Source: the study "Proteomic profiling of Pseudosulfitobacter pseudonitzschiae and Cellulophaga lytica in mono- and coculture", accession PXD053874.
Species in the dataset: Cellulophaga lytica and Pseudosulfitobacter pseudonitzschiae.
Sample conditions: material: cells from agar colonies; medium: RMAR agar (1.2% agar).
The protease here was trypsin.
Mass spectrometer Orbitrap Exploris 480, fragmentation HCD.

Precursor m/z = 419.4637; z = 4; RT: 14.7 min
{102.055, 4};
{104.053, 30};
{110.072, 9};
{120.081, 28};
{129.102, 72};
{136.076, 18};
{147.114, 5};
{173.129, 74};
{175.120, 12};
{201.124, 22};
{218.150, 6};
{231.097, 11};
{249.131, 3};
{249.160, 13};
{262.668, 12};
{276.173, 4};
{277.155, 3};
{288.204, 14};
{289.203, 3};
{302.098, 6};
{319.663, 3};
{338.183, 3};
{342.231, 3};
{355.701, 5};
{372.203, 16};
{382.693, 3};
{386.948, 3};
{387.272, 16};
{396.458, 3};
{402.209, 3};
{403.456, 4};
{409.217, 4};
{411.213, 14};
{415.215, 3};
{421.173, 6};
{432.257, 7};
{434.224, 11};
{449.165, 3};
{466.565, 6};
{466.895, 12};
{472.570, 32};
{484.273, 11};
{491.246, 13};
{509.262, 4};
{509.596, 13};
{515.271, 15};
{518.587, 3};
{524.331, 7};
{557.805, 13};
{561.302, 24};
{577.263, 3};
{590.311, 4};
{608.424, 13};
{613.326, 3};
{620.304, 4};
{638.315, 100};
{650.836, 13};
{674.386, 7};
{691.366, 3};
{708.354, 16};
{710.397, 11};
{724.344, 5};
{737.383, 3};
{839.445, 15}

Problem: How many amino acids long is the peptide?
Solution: It has 14 residues.

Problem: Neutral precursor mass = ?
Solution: It comes to 1673.826 Da, via (m/z − 1.00728) × 4.

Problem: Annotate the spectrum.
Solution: 175.120 is y1 +R | 288.204 is y2 +L | 387.272 is y3 +V | 524.331 is y4 +H | 262.668 is y4++ | 710.397 is y6 +GE | 355.701 is y6++ | 839.445 is y7 +E | 484.273 is y8++ +K | 557.805 is y9++ +F | 372.203 is y9+++ | 415.215 is y10+++ +E | 650.836 is y11++ +G | 434.224 is y11+++ | 708.354 is y12++ +N(deam) | 472.570 is y12+++ | 515.271 is y13+++ +K | 411.213 is y7-H2O++ | 613.326 is y10-H2O++ | 302.098 is internal N(deam)GE | 449.165 is internal N(deam)GEF | 102.055 is immonium E | 104.053 is immonium M | 110.072 is immonium H | 120.081 is immonium F

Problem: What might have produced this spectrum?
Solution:
1. MKN(deam)GEFKEGEHVLR, probability 0.98

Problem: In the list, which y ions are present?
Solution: y1, y2, y3, y4, y6, y7, y8, y9, y10, y11, y12 and y13.

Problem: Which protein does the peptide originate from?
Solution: Glutamine--tRNA ligase (Celly_1323, F0RHA9, Cellulophaga lytica), residues 160 to 173.